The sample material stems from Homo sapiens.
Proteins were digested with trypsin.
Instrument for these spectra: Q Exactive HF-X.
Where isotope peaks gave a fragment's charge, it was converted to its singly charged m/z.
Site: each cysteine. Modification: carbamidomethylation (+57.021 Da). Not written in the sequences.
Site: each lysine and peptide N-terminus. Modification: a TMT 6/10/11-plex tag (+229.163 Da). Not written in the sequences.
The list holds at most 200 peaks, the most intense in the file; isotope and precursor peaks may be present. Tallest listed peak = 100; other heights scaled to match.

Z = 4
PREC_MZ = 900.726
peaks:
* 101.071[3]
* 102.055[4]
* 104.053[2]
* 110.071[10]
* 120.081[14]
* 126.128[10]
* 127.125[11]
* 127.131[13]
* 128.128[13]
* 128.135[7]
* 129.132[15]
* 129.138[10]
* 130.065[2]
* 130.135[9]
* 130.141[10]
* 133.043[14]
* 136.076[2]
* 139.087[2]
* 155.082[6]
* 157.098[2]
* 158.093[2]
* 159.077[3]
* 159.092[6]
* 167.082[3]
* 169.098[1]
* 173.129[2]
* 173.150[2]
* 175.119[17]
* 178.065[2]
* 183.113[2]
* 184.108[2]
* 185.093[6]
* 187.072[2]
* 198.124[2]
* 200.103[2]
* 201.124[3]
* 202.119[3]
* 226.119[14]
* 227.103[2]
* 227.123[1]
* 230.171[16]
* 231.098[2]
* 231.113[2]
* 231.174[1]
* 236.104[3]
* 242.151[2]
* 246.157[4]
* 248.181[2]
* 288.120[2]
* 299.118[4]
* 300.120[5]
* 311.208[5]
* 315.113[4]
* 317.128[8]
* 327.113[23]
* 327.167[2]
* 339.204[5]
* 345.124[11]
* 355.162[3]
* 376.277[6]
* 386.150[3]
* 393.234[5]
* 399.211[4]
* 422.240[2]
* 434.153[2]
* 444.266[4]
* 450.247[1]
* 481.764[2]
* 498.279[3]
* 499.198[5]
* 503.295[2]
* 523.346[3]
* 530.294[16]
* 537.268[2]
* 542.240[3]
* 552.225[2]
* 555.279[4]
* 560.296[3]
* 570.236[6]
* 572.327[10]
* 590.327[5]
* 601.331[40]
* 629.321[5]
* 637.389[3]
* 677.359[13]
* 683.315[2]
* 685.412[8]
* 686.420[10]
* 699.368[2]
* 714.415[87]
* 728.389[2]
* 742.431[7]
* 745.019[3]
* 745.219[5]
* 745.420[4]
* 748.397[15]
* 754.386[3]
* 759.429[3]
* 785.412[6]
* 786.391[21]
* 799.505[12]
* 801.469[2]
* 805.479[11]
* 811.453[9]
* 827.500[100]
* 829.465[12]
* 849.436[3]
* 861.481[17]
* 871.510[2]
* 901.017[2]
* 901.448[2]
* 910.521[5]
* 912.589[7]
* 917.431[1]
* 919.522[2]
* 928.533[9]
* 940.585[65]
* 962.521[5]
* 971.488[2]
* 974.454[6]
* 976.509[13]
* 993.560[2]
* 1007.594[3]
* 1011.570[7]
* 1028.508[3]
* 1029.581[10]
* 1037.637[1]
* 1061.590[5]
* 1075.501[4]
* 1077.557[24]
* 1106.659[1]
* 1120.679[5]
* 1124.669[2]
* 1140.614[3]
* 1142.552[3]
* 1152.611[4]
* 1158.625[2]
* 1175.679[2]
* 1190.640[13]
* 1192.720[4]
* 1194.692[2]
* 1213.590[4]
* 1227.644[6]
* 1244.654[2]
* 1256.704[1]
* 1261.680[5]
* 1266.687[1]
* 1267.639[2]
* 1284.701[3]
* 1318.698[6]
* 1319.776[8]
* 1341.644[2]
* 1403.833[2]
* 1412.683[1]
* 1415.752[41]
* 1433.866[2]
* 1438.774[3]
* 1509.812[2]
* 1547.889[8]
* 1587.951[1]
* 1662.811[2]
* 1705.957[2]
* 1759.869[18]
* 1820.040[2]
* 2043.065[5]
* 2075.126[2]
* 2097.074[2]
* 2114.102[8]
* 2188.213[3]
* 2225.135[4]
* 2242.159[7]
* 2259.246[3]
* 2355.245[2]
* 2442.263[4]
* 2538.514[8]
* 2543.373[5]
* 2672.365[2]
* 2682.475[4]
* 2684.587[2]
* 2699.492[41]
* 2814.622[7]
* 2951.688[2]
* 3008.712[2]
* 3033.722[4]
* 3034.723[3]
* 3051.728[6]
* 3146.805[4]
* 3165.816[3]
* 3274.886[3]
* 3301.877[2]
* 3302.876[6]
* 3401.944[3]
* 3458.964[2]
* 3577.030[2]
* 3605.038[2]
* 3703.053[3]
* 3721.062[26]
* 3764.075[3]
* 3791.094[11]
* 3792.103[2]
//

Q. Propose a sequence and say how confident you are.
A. VN[Deamidated]QIGSVTESLQACKLAQANGWGVMVSHR 98%

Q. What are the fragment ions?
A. 175.119 y1 | 399.211 y3 | 498.279 y4 | 629.321 y5 | 728.389 y6 | 785.412 y7 | 971.488 y8 | 1028.508 y9 | 1142.552 y10 | 1213.590 y11 | 1341.644 y12 | 1412.683 y13 | 2043.065 y16 | 2114.102 y17 | 2242.159 y18 | 2355.245 y19 | 2442.263 y20 | 2672.365 y22 | 444.266 b2 | 572.327 b3 | 685.412 b4 | 742.431 b5 | 829.465 b6 | 928.533 b7 | 1029.581 b8 | 1158.625 b9 | 2075.126 b15 | 2188.213 b16 | 2259.246 b17 | 158.093 y1-NH3 | 754.386 y14-H2O(2+) | 2097.074 y17-NH3 | 2225.135 y18-NH3 | 811.453 b6-H2O | 910.521 b7-H2O | 1011.570 b8-H2O | 1140.614 b9-H2O | 1227.644 b10-H2O | 801.469 a6 | 101.071 imm. Q | 102.055 imm. E | 104.053 imm. M | 110.071 imm. H | 133.043 imm. C(cam) | 159.092 imm. W | 230.171 intact tag | 126.128 reporter | 127.125 reporter | 127.131 reporter | 128.128 reporter | 128.135 reporter | 129.132 reporter | 129.138 reporter | 130.135 reporter | 130.141 reporter | 231.174 intact tag iso1

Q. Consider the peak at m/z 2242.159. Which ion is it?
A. Ion: y18. m/z: 2242.159. Corresponds to the last 18 residues (QACKLAQANGWGVMVSHR), charge 1+.

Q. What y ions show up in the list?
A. y1, y3, y4, y5, y6, y7, y8, y9, y10, y11, y12, y13, y16, y17, y18, y19, y20 and y22.

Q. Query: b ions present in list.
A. b2, b3, b4, b5, b6, b7, b8, b9, b15, b16 and b17.

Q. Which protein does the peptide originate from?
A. Alpha-enolase (ENO1, P06733), residues 344 to 372.